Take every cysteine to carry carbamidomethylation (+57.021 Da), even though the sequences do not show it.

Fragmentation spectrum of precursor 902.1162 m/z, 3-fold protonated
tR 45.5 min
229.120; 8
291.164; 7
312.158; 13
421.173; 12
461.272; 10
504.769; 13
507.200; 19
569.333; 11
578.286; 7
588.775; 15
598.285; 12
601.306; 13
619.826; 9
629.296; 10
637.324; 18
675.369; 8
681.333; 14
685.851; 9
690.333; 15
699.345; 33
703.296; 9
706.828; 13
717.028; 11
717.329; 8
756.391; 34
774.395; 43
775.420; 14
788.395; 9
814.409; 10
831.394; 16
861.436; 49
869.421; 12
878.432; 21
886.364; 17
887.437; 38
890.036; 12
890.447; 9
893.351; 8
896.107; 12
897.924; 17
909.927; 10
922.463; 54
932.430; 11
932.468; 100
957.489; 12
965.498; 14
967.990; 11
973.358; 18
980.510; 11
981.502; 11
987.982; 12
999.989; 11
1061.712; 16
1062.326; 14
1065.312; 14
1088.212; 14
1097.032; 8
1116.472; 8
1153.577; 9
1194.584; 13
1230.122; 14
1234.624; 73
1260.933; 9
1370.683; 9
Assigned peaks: 229.12 b2, 291.16 y3, 312.16 b3-H2O, 421.17 int. DFAS, 461.27 y5, 588.78 y12-H2O(2+), 690.33 b12-H2O(2+), 699.35 b12(2+), 756.39 y8-H2O, 774.40 y8, 861.44 y9, 896.11 prec-H2O(3+), 922.46 b16(2+), 932.47 y10, 1194.58 y12, 1230.12 y23-NH3(2+), 1234.62 b11
Proposed peptide: DITVIEHTPIDYLDFASPESGLGSK (probable)
Modifications: none
Theoretical neutral mass: 2703.3279 Da
Mass error: -0.4 ppm
Matched intensity: 46%
Bond coverage: 9 of 24
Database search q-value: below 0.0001
Protein match: 3-polyprenyl-4-hydroxybenzoate decarboxylase (CCNA_00315, A0A0H3C3A6)
Residues: 436-460
Taxon: Caulobacter vibrioides
Precursor neutral mass: 2703.327 Da
Order not shown by the fragments: D1-I2, T3-D11, D14-F15, P18-S20, G21-L22, G23-K25

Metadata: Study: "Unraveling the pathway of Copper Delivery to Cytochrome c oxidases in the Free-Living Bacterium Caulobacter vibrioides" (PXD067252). Organism: Caulobacter vibrioides NA1000. Sample details: strain: NA1000; material: whole cells. Digestion: trypsin. The spectra were recorded on timsTOF Pro.